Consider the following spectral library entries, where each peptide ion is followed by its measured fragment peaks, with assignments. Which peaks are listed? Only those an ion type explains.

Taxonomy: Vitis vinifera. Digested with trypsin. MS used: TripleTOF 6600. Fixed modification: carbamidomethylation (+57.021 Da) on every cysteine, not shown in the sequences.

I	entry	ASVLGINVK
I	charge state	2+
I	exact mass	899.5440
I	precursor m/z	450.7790
# Product m/z,rel. int. (%),Annotation
742.477,27.4,y7+
643.411,100.0,y6+
530.326,94.9,y5+
473.295,10.1,y4+
398.238,4.1,LGIN internal
384.226,6.0,GINV internal
371.748,6.0,y7++
371.230,7.9,b4+
360.217,11.9,y3+
343.235,7.9,a4+
259.152,4.1,b3+ isotope
258.144,16.3,b3+
240.134,39.8,b3-H2O+
230.152,6.0,a3+
147.111,4.1,y1+
$$$$
Match confidence: 0.99

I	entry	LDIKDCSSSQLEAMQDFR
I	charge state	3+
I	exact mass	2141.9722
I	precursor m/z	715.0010
# Product m/z,rel. int. (%),Annotation
1134.514,12.7,b10+
1009.459,33.7,y8+
1006.467,18.5,b9+
991.481,18.5,y8-H2O+
901.389,12.7,y15++
896.398,100.0,y7+
767.354,80.0,y6+
697.327,12.7,y5+ isotope
696.332,24.4,y5+
565.271,24.4,y4+
323.199,12.7,y2+ isotope
322.190,34.2,y2+
229.122,12.7,b2+
201.123,18.5,a2+
$$$$
Match confidence: 0.99